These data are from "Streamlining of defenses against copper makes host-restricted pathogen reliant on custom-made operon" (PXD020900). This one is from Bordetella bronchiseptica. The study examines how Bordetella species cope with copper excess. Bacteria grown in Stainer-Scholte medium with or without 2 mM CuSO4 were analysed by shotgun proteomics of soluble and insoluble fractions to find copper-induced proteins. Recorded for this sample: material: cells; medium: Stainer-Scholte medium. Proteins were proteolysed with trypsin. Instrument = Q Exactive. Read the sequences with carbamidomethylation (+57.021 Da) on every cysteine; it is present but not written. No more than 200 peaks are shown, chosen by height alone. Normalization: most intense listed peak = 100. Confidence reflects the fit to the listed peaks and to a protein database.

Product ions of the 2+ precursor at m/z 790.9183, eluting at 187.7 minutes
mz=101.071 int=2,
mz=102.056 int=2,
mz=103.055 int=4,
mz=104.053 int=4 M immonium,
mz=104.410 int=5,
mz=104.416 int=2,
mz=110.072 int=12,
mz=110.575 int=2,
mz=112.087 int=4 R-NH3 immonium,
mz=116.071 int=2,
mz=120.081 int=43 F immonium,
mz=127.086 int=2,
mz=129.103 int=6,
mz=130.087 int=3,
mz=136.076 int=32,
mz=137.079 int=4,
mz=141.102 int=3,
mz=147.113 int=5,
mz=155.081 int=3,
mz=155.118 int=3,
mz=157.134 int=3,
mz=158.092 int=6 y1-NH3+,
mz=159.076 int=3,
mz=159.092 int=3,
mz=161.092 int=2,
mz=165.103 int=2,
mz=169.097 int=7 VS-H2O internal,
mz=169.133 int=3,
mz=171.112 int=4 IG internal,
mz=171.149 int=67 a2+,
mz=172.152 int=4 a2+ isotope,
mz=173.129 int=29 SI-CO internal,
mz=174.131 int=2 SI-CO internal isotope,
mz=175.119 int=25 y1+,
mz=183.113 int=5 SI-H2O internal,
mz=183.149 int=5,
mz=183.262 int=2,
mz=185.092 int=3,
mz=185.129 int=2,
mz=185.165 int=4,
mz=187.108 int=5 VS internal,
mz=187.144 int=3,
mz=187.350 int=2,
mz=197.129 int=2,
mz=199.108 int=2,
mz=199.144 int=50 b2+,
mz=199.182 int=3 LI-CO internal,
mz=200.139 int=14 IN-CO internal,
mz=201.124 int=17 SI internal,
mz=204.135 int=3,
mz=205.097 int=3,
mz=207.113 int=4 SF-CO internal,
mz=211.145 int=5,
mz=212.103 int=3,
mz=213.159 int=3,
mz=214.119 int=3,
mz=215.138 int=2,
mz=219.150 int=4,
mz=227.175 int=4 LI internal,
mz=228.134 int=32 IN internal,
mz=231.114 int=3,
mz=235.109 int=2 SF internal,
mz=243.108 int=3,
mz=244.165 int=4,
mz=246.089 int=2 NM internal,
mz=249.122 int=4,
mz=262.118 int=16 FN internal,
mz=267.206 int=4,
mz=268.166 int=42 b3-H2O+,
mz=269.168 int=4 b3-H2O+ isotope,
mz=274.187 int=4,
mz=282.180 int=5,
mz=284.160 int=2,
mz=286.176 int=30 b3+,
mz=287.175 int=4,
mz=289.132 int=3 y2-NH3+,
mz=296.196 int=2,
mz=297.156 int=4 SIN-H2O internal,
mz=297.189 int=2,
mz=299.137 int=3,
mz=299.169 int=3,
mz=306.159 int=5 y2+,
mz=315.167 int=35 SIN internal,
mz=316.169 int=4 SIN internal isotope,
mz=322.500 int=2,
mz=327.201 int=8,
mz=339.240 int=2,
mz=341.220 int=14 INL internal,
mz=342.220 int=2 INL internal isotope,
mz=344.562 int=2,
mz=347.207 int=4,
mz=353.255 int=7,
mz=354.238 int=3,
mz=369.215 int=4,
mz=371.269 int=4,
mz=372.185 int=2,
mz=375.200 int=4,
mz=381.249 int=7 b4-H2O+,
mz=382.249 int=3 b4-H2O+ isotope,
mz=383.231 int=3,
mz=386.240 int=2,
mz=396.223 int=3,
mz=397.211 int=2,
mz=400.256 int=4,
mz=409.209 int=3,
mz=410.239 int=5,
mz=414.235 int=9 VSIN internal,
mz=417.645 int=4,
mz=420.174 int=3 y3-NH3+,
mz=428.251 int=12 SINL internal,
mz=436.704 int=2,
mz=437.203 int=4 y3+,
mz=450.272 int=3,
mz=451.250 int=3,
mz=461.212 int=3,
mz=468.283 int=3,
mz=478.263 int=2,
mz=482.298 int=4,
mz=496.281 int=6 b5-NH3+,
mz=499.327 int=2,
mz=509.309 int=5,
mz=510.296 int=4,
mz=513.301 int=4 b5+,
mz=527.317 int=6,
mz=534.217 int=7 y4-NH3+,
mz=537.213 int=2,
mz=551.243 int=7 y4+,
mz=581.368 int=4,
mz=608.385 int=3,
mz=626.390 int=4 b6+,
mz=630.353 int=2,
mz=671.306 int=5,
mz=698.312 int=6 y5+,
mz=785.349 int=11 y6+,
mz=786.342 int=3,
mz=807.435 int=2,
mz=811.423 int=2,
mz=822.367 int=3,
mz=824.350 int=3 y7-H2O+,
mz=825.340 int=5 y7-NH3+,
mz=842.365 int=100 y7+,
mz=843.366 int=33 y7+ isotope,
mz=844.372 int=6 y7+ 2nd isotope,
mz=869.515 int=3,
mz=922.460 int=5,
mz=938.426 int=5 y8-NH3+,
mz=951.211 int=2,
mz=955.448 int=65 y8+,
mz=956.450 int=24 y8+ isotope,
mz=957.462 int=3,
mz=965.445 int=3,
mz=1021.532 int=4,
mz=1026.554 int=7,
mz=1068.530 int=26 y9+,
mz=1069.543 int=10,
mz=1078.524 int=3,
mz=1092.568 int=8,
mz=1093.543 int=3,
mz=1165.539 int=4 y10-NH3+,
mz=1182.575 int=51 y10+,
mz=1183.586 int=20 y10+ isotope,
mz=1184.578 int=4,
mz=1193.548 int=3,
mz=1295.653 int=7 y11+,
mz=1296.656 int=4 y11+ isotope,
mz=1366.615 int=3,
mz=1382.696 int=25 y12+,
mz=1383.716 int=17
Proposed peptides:
1) VVSINLIGSFNMMR | firm
PTMs: none; Calculated monoisotopic mass: 1579.8215 Da; Precursor mass error: +0.4 ppm; Cleavages seen: 12 of 13; Measured neutral mass: 1579.822 Da; Residues the ladder does not order: none